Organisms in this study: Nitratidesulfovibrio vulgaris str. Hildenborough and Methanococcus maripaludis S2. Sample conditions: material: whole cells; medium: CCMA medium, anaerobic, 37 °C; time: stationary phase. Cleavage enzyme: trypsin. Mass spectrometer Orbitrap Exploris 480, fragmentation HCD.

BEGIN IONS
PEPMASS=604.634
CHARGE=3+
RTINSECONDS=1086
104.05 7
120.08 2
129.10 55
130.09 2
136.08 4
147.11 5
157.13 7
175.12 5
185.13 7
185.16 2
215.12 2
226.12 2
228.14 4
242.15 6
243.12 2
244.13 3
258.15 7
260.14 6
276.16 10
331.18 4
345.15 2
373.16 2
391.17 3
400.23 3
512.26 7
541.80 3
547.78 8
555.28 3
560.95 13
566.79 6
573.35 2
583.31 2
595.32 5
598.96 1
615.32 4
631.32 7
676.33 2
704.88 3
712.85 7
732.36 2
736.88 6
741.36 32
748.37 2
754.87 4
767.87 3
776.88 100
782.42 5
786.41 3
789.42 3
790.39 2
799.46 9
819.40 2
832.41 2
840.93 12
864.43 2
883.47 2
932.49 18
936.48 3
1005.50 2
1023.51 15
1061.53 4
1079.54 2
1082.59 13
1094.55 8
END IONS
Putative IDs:
  MKAGYETMTPEELRR | very high
Modifications: none; Elemental formula: C76H126N22O25S2; From protein: Rhodanese-like domain protein (DVU_3037, Q726R9); Position in protein: 1-15; Protein's organism: Nitratidesulfovibrio vulgaris
Identified fragments:
| m/z | ion |
|---|---|
| 104.05 | imm M |
| 136.08 | imm Y |
| 175.12 | y1 |
| 243.12 | b2-NH3 |
| 260.14 | b2 |
| 331.18 | b3 |
| 400.23 | y6^2+ |
| 560.95 | y14^3+ |
| 566.79 | y9^2+ |
| 573.35 | y4 |
| 598.96 | prec-NH3^3+ |
| 631.32 | y10^2+ |
| 712.85 | y11^2+ |
| 741.36 | y12^2+ |
| 767.87 | y13-H2O^2+ |
| 776.88 | y13^2+ |
| 782.42 | y6-NH3 |
| 832.41 | y14-NH3^2+ |
| 840.93 | y14^2+ |
| 883.47 | y7-NH3 |
Likely interfering peptide: IASFLREDEK/2 at m/z 604.32, with y1 147.11, b2 185.13, y2 276.16, y5 676.33, y6 789.42, b8 932.49, y7 936.48, y8 1023.51, b9 1061.53, y9 1094.55